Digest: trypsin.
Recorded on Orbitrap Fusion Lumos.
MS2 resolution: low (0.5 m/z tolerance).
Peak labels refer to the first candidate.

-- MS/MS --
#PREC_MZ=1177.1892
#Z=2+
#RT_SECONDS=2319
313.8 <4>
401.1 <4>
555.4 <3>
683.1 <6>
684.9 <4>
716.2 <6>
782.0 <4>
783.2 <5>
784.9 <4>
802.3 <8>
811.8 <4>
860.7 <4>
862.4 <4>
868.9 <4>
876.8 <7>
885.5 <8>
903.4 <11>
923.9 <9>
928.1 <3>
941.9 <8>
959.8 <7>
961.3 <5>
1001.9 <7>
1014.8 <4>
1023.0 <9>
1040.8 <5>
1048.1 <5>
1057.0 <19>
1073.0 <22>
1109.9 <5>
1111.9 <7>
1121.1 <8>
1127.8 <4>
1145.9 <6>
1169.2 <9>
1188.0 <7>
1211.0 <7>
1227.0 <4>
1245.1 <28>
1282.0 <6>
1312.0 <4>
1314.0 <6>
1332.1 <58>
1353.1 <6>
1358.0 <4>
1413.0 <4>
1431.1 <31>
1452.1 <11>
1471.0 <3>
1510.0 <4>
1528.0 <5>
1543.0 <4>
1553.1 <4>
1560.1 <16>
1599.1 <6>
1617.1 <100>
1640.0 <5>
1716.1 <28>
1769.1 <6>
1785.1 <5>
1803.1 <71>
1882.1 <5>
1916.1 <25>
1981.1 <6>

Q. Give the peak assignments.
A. y9 1001.9, y10 +A 1073.0, y11 +D 1188.0, y12 +G 1245.1, y13 +S 1332.1, y14 +V 1431.1, y14^2+ 716.2, y15 +E 1560.1, y16 +G 1617.1, y17 +V 1716.1, y18 +S 1803.1, y19 +I 1916.1, y21^2+ +PV 1057.0, y22^2+ +K 1121.1, b9 923.9, b10 +V 1023.0, b11 +S 1109.9, b13 +GD 1282.0, b14 +A 1353.1, b15 +V 1452.1, b16 +T 1553.1, b17 +S 1640.0, b18 +E 1769.1, b19 +L 1882.1, y7-NH3 784.9, y12-H2O 1227.0, y13-H2O 1314.0, y14-H2O 1413.0, y15-NH3 1543.0, y16-H2O 1599.1

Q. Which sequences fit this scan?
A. LKPVISVGEVSGDAVTSELVLLK (0.90)

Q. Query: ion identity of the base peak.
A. m/z 1617.1 = y16; the last 16 residues (GEVSGDAVTSELVLLK), charge 1+.

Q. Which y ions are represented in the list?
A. y9, y10, y11, y12, y13, y14, y15, y16, y17, y18, y19, y21 and y22.

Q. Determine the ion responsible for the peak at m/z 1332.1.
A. Assignment for m/z 1332.1: y13, i.e. the last 13 residues (SGDAVTSELVLLK), charge 1+.